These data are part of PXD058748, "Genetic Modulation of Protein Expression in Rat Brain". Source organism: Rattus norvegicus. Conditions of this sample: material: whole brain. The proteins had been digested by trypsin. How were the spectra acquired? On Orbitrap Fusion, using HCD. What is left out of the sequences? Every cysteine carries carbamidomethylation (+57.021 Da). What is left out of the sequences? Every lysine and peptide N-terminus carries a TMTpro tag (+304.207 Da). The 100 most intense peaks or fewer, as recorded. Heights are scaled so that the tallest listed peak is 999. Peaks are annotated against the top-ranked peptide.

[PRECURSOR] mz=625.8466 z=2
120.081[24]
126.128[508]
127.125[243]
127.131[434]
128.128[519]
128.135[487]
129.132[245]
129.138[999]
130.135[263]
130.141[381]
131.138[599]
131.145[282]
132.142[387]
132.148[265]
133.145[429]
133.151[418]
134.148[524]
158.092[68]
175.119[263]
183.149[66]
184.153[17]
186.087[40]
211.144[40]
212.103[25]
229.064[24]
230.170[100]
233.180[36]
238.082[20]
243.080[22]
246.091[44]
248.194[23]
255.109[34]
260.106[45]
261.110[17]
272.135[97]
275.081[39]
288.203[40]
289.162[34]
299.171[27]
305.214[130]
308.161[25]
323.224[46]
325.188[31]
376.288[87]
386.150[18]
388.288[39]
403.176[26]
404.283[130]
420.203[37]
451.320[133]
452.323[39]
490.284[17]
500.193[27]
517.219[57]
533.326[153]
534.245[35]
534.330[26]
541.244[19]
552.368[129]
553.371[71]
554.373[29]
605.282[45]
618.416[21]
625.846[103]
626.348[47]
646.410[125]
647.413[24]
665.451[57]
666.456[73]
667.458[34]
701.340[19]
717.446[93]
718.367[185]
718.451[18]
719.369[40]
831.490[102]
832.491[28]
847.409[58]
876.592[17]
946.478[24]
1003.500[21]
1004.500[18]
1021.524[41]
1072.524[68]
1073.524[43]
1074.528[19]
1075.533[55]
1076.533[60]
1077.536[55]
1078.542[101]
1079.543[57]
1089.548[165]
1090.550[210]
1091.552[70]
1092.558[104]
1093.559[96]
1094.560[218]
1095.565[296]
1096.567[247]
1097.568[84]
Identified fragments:
- y1, 175.119
- y2, 289.162
- y3, 420.203
- y4, 534.245
- y5, 605.282
- y6, 718.367
- y7, 847.409
- b1, 404.283
- b2, 533.326
- b3, 646.410
- b4, 717.446
- b5, 831.490
- y1-NH3, 158.092
- y2-NH3, 272.135
- y3-NH3, 403.176
- y4-NH3, 517.219
- y6-NH3, 701.340
- a1, 376.288
- a3, 618.416
- precursor 2+, 625.846
- internal LAN, 299.171
- whole tag, 305.214
- reporter ion, 126.128
- reporter ion, 127.125
- reporter ion, 127.131
- reporter ion, 128.128
- reporter ion, 128.135
- reporter ion, 129.132
- reporter ion, 129.138
- reporter ion, 130.135
- reporter ion, 130.141
- reporter ion, 131.138
- reporter ion, 131.145
- reporter ion, 132.142
- reporter ion, 132.148
- reporter ion, 133.145
- reporter ion, 133.151
- reporter ion, 134.148
- b2 iso1, 534.330
- precursor 2+ iso1, 626.348
- b3 iso1, 647.413
- b4 iso1, 718.451
- y6 iso1, 719.369
- b5 iso1, 832.491
Top hit: VELANMNR (firm)
Modifications: only the fixed ones; Calculated monoisotopic mass: 1249.6773 Da; Mass error: +1.0 ppm; Share of listed intensity explained: 72%; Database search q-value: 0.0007; Protein's organism: Rattus norvegicus; Neutral mass: 1249.679 Da; Order not fixed by the main ion series: none